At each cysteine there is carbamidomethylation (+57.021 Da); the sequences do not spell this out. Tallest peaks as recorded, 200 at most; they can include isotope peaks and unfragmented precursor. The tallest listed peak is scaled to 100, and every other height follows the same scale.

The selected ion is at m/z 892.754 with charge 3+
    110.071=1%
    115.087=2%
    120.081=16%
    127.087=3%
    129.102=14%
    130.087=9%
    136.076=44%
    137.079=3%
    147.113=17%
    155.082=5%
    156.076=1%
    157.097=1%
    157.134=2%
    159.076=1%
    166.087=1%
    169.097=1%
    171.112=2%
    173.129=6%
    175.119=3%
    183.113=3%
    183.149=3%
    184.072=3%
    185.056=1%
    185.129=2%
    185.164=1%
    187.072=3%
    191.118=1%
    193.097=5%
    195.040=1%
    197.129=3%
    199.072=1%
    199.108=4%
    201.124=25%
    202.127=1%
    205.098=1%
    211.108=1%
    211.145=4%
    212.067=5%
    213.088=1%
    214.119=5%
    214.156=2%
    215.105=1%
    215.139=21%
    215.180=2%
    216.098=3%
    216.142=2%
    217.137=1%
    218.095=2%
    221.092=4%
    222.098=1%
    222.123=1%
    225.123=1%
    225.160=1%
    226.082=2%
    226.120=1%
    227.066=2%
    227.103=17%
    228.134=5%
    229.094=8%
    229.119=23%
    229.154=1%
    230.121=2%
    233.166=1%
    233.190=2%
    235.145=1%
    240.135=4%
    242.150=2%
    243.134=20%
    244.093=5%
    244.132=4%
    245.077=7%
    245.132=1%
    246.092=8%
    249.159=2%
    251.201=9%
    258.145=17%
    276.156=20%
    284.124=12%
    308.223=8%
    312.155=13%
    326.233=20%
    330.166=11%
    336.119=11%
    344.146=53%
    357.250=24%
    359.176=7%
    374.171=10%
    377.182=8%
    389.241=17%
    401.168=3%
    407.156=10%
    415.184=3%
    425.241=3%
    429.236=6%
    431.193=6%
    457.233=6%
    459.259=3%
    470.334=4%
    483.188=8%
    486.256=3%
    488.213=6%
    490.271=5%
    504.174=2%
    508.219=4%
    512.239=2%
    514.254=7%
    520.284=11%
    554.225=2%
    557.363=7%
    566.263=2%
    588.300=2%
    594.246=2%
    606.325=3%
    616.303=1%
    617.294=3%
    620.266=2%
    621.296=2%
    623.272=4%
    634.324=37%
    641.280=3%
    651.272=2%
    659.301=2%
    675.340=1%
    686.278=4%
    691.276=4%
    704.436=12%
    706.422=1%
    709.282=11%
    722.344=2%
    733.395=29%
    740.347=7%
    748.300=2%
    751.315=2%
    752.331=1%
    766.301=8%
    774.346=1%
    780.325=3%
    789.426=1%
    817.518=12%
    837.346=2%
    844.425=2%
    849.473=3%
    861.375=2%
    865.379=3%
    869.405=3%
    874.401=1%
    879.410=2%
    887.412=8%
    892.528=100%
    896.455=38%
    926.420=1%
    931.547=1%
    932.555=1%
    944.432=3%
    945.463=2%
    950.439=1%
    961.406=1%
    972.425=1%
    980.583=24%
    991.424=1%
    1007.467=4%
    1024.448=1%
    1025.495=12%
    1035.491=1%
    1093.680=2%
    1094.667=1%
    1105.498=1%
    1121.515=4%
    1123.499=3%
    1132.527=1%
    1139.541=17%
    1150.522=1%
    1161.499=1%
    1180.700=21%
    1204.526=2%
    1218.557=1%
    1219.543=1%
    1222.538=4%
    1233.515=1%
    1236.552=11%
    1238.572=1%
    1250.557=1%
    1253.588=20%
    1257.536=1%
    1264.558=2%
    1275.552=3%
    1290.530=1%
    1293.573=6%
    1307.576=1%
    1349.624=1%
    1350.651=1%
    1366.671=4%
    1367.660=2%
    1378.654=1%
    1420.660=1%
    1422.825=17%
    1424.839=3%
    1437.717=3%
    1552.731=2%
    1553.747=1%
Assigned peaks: imm. F at 120.081, y1-H2O+ at 129.102, y1-NH3+ at 130.087, imm. Y at 136.076, imm. Y M+1 at 137.079, y1+ at 147.113, AL-CO internal at 157.134, DA-CO internal at 159.076, LG internal at 171.112, AL internal at 185.129, DA internal at 187.072, GY-CO internal at 193.097, a2+ at 201.124, a2+ M+1 at 202.127, FG internal at 205.098, b2-H2O+ at 211.108, VN internal at 214.119, IE-CO internal at 215.139, NE-CO internal at 216.098, IE-CO internal M+1 at 216.142, MI-CO internal at 217.137, NM-CO internal at 218.095, GY internal at 221.092, GY internal M+1 at 222.098, IE-H2O internal at 225.123, NE-H2O internal at 226.082, ED-H2O internal at 227.066, LN internal at 228.134, NN internal at 229.094, b2+ at 229.119, b2+ M+1 at 230.121, IE internal at 243.134, NE internal at 244.093, ED internal at 245.077, MI internal at 245.132, NM internal at 246.092, y2-H2O+ at 258.145, y2+ at 276.156, GYD internal at 336.119, b3+ at 344.146, NMI internal at 359.176, YVN internal at 377.182, y3+ at 389.241, NEY internal at 407.156, EDLG internal at 415.184, a4+ at 429.236, b4+ at 457.233, FGYD internal at 483.188, a5+ at 486.256, b5+ at 514.254, y4+ at 520.284, y5-NH3+ at 617.294, y5+ at 634.324, y6+ at 733.395, y7+ at 896.455, y8+ at 1025.495, b10-H2O+ at 1105.498, b10+ at 1123.499, y9+ at 1139.541, y10-NH3+ at 1236.552, y10+ at 1253.588, y11+ at 1366.671, y12+ at 1437.717, y13+ at 1552.731, y13+ M+1 at 1553.747
Likeliest peptide: VEDLGP(ox)EFGYDALNNEYVNMIEK at M+1 (fairly confident, 90%)
Modified residues: oxidation on P6
Molecular formula: C118H175N27O42S
Matched intensity: 52%
Neutral mass: 2675.240 Da (M+1 peak)
Order not fixed by the main ion series: V1-E2, P6-Y10

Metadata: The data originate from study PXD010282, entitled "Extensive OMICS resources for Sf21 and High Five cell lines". Species in the dataset: Spodoptera frugiperda and Trichoplusia ni. Sample conditions: strain: Sf21; material: cells; extract: tryptic peptides, high pH reversed-phase prefractionated; method: MaxQuant Andromeda peak list, HCD FTMS. Protease: trypsin. Fragment peaks have been charge-reduced to 1+ wherever their charge could be determined.